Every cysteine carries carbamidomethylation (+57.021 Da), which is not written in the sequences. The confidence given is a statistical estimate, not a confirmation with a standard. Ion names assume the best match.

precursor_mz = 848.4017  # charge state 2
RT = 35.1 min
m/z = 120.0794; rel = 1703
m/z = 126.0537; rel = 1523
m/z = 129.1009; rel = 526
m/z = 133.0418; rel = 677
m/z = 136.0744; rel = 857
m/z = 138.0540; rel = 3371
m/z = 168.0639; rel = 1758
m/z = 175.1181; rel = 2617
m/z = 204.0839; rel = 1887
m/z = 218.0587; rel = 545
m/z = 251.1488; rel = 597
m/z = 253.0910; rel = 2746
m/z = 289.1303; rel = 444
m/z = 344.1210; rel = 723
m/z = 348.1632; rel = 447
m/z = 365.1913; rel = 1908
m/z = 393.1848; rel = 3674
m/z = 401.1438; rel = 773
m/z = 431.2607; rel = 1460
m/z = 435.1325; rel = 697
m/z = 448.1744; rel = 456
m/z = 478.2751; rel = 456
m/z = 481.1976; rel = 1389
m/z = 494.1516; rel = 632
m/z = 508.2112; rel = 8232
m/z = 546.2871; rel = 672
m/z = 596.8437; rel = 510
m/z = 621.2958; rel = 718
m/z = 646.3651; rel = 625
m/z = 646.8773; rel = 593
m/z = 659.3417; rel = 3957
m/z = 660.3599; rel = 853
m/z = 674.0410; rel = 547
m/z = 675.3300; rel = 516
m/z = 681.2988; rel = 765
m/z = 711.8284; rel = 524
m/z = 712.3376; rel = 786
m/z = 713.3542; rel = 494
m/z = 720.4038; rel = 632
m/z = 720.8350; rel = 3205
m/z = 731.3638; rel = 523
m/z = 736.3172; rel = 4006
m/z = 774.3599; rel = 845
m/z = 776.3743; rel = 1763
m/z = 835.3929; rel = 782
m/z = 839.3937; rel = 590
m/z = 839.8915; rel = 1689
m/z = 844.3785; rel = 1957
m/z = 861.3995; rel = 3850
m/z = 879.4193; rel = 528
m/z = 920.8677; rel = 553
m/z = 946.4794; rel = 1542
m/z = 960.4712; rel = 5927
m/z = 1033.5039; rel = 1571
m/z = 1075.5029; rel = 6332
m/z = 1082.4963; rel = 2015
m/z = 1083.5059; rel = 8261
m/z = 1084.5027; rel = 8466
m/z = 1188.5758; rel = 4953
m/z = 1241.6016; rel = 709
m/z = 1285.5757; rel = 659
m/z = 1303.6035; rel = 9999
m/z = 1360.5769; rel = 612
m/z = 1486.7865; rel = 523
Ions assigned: 175.1181 -> y1, 659.3417 -> y5, 774.3599 -> y6, 861.3995 -> y7, 960.4712 -> y8, 1075.5029 -> y9, 1188.5758 -> y10, 1303.6035 -> y11, 720.8350 -> y12(2+), 393.1848 -> b3, 508.2112 -> b4, 621.2958 -> b5, 736.3172 -> b6, 835.3929 -> b7, 844.3785 -> y7-17, 711.8284 -> y12-18(2+), 365.1913 -> a3, 839.3937 -> precursor-18(2+), 251.1488 -> int(LH), 253.0910 -> int(HD), 481.1976 -> int(HDLD)
Suggested sequence: (fo)-NLHDLDVSDNQLER - 0.85
Modifications: formylation on the N-terminus; Elemental formula: C69H110N22O28; Theoretical neutral mass: 1694.7860 Da; Backbone bonds with an ion: 9 of 13; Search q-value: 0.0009; Protein match: Vasorin (VASN, Q6EMK4); Location: 217-230; Order not fixed by the main ion series: N1-L2, N10-E13

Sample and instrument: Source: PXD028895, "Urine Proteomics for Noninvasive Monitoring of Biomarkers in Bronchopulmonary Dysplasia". Source species: Homo sapiens. Digest: trypsin. MS2 spectra: HCD, acquired on Q Exactive.